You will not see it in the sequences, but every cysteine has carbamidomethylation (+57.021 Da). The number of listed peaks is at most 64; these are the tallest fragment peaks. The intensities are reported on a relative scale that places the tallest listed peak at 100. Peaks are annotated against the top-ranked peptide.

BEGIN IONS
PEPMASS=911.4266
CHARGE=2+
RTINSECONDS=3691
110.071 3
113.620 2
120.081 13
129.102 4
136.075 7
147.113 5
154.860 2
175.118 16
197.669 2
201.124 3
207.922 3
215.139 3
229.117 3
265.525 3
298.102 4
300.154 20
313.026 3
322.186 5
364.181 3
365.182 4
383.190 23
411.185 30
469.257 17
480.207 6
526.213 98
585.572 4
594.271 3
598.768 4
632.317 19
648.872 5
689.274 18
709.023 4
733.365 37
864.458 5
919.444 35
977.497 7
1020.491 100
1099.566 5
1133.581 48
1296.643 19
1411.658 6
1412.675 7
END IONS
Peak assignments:
mz,ion
175.118,y1 +R
322.186,y2 +F
469.257,y3 +F
632.317,y4 +Y
733.365,y5 +T
919.444,y6 +W
1020.491,y7 +T
1133.581,y8 +I
1296.643,y9 +Y
1411.658,y10 +D
298.102,b3 +(pyro)-QDA
411.185,b4 +L
526.213,b5 +D
689.274,b6 +Y
383.190,a4
201.124,int(LD-CO)
215.139,int(IT)
229.117,int(LD)
300.154,int(DAL)
120.081,immonium F
136.075,immonium Y
Best candidate: (pyro)-QDALDYITWTYFFR
Reliability: very strong
Chemical formula: C89H116N18O24
Monoisotopic mass: 1820.8410 Da
Error: -1.3 ppm
Matched intensity: 86%
Bonds covered: 11 of 13
Source protein: Activating signal cointegrator 1 complex subunit 3 (ASCC3, Q8N3C0)
Protein's organism: Homo sapiens
Observed mass: 1820.839 Da

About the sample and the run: Origin (species): Homo sapiens. The protease used was trypsin. Precursors were fragmented using HCD.